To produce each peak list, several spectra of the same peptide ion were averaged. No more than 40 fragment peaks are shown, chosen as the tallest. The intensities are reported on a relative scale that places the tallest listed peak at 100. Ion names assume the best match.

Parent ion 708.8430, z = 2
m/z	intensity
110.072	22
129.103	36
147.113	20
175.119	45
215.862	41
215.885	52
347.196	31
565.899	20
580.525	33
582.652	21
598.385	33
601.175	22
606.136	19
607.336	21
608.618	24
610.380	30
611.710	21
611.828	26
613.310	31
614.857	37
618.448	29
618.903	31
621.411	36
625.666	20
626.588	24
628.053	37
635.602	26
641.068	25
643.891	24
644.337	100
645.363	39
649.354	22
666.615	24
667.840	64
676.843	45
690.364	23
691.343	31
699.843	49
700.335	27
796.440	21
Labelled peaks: 644.337 (y11 2+); 699.843 (precursor-H2O 2+); 676.843 (precursor-CH4SO 2+); 129.103 (y1-H2O); 347.196 (y3); 700.335 (precursor-NH3 2+); 110.072 (immonium H); 796.440 (y7); 147.113 (y1)
Best hit: EM[+15.9949]SEKLQAHAEK
Match confidence: 0.90
PTMs: oxidation on M2 | Molecular formula: C58H97N17O22S | Theoretical neutral mass: 1415.6715 Da | Intensity explained: 27% | Backbone bonds with an ion: 4 of 11 | Source protein: Agmatinase (speB, P60651) | Position in protein: 100-111 | Protein's organism: Escherichia coli | Order not fixed by the main ion series: M2-K5, L6-H9, A10-E11

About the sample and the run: Organism of origin: Escherichia coli. Fragmented by HCD.